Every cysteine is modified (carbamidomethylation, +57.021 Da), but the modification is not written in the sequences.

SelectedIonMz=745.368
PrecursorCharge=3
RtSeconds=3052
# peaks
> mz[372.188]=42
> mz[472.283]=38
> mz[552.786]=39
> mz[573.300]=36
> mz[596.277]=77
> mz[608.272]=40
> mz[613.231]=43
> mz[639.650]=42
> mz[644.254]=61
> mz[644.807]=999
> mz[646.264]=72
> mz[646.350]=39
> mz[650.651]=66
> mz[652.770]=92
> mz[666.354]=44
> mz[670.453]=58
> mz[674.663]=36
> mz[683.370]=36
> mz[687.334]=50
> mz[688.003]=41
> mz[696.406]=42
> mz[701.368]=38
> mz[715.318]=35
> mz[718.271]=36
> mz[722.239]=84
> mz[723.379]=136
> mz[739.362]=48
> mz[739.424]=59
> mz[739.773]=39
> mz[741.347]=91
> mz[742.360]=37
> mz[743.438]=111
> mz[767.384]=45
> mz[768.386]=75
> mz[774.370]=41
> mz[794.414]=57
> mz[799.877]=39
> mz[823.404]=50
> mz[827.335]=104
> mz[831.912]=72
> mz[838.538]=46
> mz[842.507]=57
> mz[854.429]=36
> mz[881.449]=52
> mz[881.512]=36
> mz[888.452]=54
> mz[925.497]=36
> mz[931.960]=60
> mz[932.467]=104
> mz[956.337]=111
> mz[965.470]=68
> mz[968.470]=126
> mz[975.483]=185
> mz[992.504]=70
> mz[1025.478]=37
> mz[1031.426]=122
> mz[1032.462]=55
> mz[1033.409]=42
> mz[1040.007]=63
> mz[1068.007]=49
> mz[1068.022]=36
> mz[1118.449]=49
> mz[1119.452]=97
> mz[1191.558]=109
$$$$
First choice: VGGASSLENTVDLHISNSHPLS
Assignment confidence: fairly confident, 90%
Mods: none; Elemental formula: C94H152N28O35; Theoretical neutral mass: 2233.0975 Da; Bond coverage: 9 of 21; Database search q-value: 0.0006; From protein: Interferon regulatory factor 3 (IRF3, Q14653); Position in protein: 381-402; Species: Homo sapiens; Neutral mass: 2233.082 Da; Termini: one end was not made by the enzyme
Fragment assignments: y18 2+ = 975.483; y17 2+ iso1 = 932.467; y7 = 741.347; y15 2+ = 831.912; y17 2+ = 931.960; y16 2+ = 888.452; y15-NH3 2+ = 823.404; prec-H2O 3+ = 739.362; y14 2+ = 767.384; b5 = 372.188; y10 2+ = 552.786; y13-H2O 2+ = 701.368; y8 = 854.429; y21 2+ = 1068.022

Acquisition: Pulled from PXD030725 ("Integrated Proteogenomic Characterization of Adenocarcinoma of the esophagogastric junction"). The sample is from Homo sapiens. The sample: material: esophagogastric junction tissue. For digestion, trypsin was used. Instrument = autoflex.